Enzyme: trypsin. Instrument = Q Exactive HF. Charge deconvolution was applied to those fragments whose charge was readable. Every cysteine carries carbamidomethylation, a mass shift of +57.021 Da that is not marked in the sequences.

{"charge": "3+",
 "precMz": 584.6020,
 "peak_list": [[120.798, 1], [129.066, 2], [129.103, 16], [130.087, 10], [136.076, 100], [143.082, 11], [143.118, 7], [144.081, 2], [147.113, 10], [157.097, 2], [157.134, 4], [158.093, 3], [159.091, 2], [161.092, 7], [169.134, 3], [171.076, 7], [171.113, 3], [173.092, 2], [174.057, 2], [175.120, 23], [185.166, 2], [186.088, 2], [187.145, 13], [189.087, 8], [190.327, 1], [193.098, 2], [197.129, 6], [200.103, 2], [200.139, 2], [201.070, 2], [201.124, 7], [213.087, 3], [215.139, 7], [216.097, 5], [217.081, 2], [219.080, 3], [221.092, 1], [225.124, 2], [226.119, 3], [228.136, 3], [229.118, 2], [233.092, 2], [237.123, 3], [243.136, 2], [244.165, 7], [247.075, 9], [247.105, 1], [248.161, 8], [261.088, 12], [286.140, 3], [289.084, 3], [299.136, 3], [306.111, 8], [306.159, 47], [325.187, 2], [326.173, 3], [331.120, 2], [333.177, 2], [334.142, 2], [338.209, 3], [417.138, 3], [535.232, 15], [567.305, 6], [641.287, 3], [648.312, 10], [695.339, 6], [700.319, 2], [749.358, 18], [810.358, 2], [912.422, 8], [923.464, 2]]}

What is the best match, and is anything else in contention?
STTSQATYYTINDMR
Match confidence: 0.99
Alternative assignments: -

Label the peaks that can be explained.
136.08 [imm. Y] | 306.16 [y2] | 175.12 [y1] | 749.36 [y6] | 535.23 [y4] | 187.15 [int. TI-CO] | 648.31 [y5] | 247.08 [int. DM] | 912.42 [y7] | 189.09 [b2] | 215.14 [int. TI] | 161.09 [a2] | 171.08 [b2-H2O] | 197.13 [int. TI-H2O] | 216.10 [int. SQ] | 158.09 [y1-NH3] | 219.08 [int. DM-CO] | 228.14 [int. IN] | 173.09 [int. AT] | 200.14 [int. IN-CO] | 200.10 [int. QA]

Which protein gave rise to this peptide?
Uncharacterized protein (SMACR_06085, A0A8S8ZPP3), residues 473 to 487.

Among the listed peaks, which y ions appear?
y1, y2, y4, y5, y6 and y7.